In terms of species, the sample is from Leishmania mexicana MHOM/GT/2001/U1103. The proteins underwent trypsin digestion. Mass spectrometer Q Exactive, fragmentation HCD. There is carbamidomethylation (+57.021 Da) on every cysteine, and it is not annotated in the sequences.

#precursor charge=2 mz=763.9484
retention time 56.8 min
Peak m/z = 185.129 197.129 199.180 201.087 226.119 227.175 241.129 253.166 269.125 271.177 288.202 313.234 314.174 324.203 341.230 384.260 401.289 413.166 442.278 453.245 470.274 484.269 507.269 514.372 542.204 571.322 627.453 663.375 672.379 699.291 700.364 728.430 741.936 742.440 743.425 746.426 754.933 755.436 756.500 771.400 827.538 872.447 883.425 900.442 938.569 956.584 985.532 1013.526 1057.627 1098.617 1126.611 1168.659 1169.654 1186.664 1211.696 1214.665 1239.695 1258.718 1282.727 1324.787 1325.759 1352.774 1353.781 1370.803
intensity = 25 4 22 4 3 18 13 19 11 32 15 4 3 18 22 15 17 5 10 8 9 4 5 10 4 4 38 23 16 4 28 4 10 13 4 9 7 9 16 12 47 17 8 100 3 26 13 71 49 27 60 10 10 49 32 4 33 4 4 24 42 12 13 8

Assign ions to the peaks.
900.44 b8 | 1013.53 b9 | 1126.61 b10 | 1186.66 y10 | 1057.63 y9 | 827.54 y7 | 627.45 y5 | 1239.70 b11 | 271.18 y2-NH3 | 1211.70 a11 | 700.36 b6 | 1098.62 a10 | 956.58 y8 | 185.13 b2 | 1324.79 a12 | 663.38 y11-NH3²⁺ | 341.23 b3 | 199.18 int. LL-CO | 227.18 int. LL | 324.20 b3-NH3 | 401.29 y3 | 872.45 a8 | 756.50 y6 | 288.20 y2 | 384.26 y3-NH3 | 985.53 a9 | 1353.78 b12 iso1 | 771.40 b7 | 1352.77 b12 | 1169.65 y10-NH3 | 514.37 y4 | 442.28 a4 | 1168.66 y10-H2O | 755.44 parent-NH3²⁺ | 470.27 b4 | 883.43 b8-NH3 | 453.25 b4-NH3 | 507.27 b9²⁺ | 201.09 int. EA | 313.23 a3 | 571.32 b5 | 728.43 y12²⁺ | 938.57 y8-H2O | 314.17 int. AEL

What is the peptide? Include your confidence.
ALRETEAELLLLR
Confidence: secure, 99%

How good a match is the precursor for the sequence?
Since the calculated m/z is 763.9487, the error works out to -0.4 ppm.

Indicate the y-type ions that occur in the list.
y2, y3, y4, y5, y6, y7, y8, y9, y10 and y12.

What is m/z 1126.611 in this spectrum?
The annotation at m/z 1126.611 is b10, which stands for the first 10 residues (ALRETEAELL), charge 1+.